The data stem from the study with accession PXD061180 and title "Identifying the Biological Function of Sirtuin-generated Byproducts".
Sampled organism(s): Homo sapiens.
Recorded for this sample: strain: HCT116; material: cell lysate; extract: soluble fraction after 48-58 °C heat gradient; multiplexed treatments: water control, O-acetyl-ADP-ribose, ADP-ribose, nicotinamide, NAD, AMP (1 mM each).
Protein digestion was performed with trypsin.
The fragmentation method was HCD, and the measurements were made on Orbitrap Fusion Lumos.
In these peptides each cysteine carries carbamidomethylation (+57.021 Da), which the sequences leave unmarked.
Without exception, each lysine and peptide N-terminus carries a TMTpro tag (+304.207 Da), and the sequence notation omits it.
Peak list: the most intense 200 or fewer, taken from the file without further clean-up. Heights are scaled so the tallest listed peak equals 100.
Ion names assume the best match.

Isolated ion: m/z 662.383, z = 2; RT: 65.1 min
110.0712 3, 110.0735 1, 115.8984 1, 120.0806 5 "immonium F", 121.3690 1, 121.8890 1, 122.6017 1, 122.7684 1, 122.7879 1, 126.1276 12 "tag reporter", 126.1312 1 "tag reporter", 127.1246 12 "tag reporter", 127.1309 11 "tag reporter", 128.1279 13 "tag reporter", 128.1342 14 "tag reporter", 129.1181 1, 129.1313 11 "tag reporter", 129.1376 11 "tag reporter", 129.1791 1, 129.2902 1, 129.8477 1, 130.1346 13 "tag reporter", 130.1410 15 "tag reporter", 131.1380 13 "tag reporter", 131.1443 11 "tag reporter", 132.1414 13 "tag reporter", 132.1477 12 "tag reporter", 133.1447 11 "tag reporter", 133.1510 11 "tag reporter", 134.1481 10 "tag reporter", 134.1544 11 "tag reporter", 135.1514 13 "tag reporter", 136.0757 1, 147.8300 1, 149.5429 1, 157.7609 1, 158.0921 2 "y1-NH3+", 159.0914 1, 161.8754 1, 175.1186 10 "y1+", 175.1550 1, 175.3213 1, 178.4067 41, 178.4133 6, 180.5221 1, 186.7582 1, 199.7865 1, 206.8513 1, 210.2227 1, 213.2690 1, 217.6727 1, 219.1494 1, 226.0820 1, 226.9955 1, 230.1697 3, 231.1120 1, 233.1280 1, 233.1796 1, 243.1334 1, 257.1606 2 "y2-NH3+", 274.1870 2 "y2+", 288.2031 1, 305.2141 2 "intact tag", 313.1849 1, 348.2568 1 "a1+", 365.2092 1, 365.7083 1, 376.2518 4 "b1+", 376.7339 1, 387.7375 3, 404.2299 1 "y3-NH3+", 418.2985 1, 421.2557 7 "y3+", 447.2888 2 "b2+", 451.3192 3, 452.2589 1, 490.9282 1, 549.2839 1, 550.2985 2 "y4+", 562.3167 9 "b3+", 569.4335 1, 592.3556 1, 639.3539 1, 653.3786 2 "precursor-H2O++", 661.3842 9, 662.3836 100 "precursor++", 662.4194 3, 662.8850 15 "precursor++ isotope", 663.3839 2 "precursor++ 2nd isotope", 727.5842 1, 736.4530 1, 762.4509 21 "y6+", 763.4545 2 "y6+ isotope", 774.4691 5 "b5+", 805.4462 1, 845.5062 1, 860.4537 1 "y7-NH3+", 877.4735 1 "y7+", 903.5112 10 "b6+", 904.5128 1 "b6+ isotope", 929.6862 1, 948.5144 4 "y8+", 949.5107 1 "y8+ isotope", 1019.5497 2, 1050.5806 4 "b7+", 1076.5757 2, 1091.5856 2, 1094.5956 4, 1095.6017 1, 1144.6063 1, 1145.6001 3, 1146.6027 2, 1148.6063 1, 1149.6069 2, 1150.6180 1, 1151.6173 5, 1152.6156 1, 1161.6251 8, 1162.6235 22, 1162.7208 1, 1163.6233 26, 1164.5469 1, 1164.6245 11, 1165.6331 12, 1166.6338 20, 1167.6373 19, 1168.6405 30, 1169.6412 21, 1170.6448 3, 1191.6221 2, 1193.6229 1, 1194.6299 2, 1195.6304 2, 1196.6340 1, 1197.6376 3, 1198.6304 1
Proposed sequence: AADVLEFVR
Probability: 99%
Formula: C54[13C]7H99N13[15N]2O17
Calculated monoisotopic mass: 1322.7519 Da
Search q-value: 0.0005
Precursor neutral mass: 1322.751 Da
Specificity: one end was not made by the enzyme
Order not shown by the fragments: V4-L5